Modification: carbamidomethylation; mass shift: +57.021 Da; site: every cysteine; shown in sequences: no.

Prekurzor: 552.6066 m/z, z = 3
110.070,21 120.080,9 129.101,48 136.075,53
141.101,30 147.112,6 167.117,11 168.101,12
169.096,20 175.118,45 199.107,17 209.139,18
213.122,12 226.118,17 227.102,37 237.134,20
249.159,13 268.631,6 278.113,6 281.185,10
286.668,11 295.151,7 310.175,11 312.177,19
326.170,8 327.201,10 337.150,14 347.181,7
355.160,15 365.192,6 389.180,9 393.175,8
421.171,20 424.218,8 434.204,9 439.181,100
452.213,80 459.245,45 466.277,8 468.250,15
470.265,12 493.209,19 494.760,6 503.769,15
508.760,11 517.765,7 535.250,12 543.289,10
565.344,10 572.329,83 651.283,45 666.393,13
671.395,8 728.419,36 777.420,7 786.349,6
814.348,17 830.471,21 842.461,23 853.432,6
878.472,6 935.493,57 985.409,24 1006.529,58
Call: HVQNGDYNGVLFHR, probability 99%
Modifications: none
Molecular formula: C73H106N24O21
Calculated mass: 1654.7964 Da
Precursor error: +0.9 ppm
Matched intensity: 40%
Bond coverage: 11 of 13
Assignments:
110.070: H immonium
120.080: F immonium
136.075: Y immonium
175.118: y1
209.139: a2
237.134: b2
268.631: b5^2
286.668: y4^2
295.151: y2-NH3
312.177: y2
347.181: b3-H2O
365.192: b3
434.204: internal YNGV
459.245: y3
493.209: b9^2
572.329: y4
651.283: b6
671.395: y5
728.419: y6
786.349: a7
814.348: b7
842.461: y7
985.409: b9

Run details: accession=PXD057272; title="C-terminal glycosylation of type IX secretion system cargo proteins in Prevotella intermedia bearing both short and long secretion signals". The origin of the sample is Prevotella intermedia ATCC 25611 = DSM 20706. The sample: strain: ATCC 25611; medium: brain-heart infusion and tryptic soy broth with hemin, vitamin K and cysteine; time: 24 h growth. Proteolysis: trypsin. Which instrument? Orbitrap Fusion Lumos.